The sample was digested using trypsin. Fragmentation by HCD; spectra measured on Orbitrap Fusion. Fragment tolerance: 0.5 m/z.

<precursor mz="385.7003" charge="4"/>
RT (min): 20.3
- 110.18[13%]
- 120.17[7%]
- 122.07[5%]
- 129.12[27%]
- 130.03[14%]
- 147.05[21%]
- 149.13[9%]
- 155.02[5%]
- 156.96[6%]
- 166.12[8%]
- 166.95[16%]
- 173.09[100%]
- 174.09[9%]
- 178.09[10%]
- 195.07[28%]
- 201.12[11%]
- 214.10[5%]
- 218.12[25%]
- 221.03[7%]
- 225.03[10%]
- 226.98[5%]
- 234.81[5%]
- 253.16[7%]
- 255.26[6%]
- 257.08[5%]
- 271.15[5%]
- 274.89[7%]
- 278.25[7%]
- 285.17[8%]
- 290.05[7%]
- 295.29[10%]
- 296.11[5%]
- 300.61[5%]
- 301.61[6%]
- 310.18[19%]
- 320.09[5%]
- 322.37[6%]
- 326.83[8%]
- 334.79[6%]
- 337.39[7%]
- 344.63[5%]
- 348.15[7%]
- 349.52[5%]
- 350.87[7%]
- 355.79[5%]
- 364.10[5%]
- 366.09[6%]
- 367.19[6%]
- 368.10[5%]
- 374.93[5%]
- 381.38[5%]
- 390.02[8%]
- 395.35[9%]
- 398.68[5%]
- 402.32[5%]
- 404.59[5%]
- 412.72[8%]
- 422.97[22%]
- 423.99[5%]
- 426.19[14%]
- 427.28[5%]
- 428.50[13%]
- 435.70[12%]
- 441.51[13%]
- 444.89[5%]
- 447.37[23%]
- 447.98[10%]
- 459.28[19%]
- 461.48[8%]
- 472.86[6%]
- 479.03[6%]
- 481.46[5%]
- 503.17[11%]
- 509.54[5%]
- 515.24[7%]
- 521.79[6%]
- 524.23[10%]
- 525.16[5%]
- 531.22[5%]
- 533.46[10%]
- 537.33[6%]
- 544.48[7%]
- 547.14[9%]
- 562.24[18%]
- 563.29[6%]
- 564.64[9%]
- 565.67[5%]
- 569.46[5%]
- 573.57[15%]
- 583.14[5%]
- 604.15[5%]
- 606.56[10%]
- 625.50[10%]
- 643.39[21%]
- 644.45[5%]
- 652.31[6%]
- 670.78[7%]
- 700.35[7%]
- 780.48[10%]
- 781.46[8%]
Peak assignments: y1 +K (147.05), y2 +A (218.12), y4 +GD (390.02), y6 +PR (643.39), y7 +H (780.48), y8++ +H (459.28), y10++ +DI (573.57), y11+++ +H (428.50), y12+++ +G (447.37), b2 +SL (201.12), b4 +GH (395.35), y1-H2O (129.12), a2 (173.09), immonium H (110.18), y6 isotope (644.45)
Proposed peptide: SLGHDIHHPRGDAK
Confidence in the match: 99%
Modifications: none
Precursor mass error: +1.2 ppm
Matched intensity: 33%
Bond coverage: 9 of 13
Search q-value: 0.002
Precursor neutral mass: 1538.772 Da